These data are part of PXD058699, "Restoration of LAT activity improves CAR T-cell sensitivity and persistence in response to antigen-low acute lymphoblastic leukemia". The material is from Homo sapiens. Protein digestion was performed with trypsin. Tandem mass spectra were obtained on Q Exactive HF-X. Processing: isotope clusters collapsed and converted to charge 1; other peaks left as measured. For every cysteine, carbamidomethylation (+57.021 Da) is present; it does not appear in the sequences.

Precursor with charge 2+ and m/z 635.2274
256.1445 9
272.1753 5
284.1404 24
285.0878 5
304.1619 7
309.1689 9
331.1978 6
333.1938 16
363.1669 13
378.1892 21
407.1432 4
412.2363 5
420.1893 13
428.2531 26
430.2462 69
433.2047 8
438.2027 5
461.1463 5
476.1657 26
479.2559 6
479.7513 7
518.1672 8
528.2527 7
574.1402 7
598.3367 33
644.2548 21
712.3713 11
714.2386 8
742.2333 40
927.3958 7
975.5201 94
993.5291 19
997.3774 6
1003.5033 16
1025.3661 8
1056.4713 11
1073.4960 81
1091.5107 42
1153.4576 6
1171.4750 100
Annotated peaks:
y2	333.19
b3-H3PO4	407.14
y3-H2O	412.24
y3	430.25
b4-H3PO4	574.14
y5	598.34
b6-H3PO4	742.23
b8-H3PO4	1025.37
Assignment: S(ph)RT(ph)S(ph)PAPWK
Match confidence: 0.99
Elemental formula: C46H75N14O22P3
Precursor error: +0.7 ppm
Explained intensity: 22%
Cleavages seen: 3 of 8
From protein: Serine/arginine repetitive matrix protein 2 (SRRM2, Q9UQ35)
Protein's organism: Homo sapiens
Precursor neutral mass: 1268.440 Da
Order not shown by the fragments: S1-S4, P5-A6, W8-K9